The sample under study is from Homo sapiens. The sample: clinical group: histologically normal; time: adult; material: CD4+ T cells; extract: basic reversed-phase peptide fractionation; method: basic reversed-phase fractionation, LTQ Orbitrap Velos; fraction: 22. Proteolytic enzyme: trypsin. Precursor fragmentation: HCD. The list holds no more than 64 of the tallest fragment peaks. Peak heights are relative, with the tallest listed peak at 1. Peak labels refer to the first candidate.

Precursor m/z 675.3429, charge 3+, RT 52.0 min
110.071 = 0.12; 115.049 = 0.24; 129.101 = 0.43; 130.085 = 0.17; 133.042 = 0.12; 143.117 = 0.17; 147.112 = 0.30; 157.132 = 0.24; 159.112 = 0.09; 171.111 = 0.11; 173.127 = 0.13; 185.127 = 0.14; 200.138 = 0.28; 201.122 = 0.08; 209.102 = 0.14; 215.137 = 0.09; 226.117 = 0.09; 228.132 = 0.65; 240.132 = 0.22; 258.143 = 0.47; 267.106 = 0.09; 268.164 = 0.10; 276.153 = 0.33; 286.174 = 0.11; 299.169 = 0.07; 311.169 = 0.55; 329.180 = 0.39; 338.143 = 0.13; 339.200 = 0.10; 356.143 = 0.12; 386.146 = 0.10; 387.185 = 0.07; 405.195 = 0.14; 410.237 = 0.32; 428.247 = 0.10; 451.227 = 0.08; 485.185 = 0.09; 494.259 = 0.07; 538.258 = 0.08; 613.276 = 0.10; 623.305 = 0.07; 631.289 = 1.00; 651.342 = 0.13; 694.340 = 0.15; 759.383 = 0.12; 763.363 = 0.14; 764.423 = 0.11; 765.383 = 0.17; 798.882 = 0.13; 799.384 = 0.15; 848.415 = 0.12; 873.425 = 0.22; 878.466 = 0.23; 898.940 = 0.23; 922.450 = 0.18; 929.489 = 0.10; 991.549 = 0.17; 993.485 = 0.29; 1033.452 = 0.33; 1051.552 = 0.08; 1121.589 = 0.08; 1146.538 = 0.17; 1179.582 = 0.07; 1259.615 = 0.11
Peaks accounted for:
y1 147.112
y2 276.153
y3 405.195
y5 631.289
y6 759.383
y7 873.425
y8 1033.452
y9 1146.538
y10 1259.615
y12++ 763.363
y13++ 798.882
y14++ 848.415
y15++ 898.940
b1 115.049
b2 228.132
b3 329.180
b4 428.247
b7 765.383
b8 878.466
b9 991.549
y1-H2O 129.101
y1-NH3 130.085
y2-H2O 258.143
y3-H2O 387.185
y5-H2O 613.276
b3-H2O 311.169
b4-H2O 410.237
a2 200.138
VA-CO internal 143.117
VA internal 171.111
TV-CO internal 173.127
TV internal 201.122
AH internal 209.102
LT internal 215.137
HE internal 267.106
AHE internal 338.143
PEE internal 356.143
AHEL internal 451.227
PEEE internal 485.185
imm(H) 110.071
imm(C(cam)) 133.042
y13++ M+1 799.384
Shortlist: {"(carb)-ALTVAHELLC(cam)NKPEEEK": "99%"}
Monoisotopic mass: 2023.0044 Da; Intensity explained: 78%; Neutral mass: 2023.007 Da